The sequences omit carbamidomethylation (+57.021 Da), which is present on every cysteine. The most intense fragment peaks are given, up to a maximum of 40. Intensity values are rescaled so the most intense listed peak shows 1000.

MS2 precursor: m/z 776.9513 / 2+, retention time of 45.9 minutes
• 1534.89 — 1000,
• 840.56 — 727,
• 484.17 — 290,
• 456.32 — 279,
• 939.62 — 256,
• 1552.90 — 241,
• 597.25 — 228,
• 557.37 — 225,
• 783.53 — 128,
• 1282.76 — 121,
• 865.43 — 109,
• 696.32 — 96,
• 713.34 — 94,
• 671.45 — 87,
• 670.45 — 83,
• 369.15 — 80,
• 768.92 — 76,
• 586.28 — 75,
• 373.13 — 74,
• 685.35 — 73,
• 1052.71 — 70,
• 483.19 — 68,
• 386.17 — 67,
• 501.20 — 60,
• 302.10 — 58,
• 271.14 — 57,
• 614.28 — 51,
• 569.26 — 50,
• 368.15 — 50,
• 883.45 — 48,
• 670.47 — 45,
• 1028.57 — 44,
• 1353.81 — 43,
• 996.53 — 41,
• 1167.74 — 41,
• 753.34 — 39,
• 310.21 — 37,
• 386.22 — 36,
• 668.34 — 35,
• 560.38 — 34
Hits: {"QAADDLVGLLTPVLK": "firm, 99%"}
Molecular formula: C70H121N17O22; Mass error: +0.5 ppm; Matched intensity: 71%; Bonds covered: 10 of 14; Organism: Brucella abortus; Precursor neutral mass: 1551.888 Da; Order taken from the database: Q1-A2, P12-K15
Marked peaks:
• 1534.89 — 1000 "?",
• 840.56 — 727 "y8",
• 484.17 — 290 "b5-NH3",
• 456.32 — 279 "y4",
• 939.62 — 256 "y9",
• 1552.90 — 241 "prec",
• 597.25 — 228 "b6-NH3",
• 557.37 — 225 "y5",
• 783.53 — 128 "y7",
• 1282.76 — 121 "y12",
• 865.43 — 109 "b9-H2O",
• 696.32 — 96 "b7-NH3",
• 713.34 — 94 "b7",
• 671.45 — 87 "?",
• 670.45 — 83 "y6",
• 369.15 — 80 "b4-NH3",
• 768.92 — 76 "?",
• 586.28 — 75 "a6",
• 373.13 — 74 "internal AADD",
• 685.35 — 73 "?",
• 1052.71 — 70 "y10",
• 483.19 — 68 "b5-H2O",
• 386.17 — 67 "b4",
• 501.20 — 60 "b5",
• 302.10 — 58 "?",
• 271.14 — 57 "b3",
• 614.28 — 51 "b6",
• 569.26 — 50 "?",
• 368.15 — 50 "b4-H2O",
• 883.45 — 48 "b9",
• 670.47 — 45 "?",
• 1028.57 — 44 "?",
• 1353.81 — 43 "y13",
• 996.53 — 41 "b10",
• 1167.74 — 41 "y11",
• 753.34 — 39 "b8-NH3",
• 310.21 — 37 "internal PVL",
• 386.22 — 36 "?",
• 668.34 — 35 "?",
• 560.38 — 34 "?"

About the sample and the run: The sample under study is from Brucella abortus. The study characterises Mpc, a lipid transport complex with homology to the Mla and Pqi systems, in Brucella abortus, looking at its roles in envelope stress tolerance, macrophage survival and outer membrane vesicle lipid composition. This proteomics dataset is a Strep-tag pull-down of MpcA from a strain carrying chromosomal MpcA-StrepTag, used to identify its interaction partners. Conditions of this sample: material: cell lysate; extract: Strep-tag affinity pull-down of MpcA (MagStrep XT beads). Digest: trypsin. Instrument: timsTOF Pro.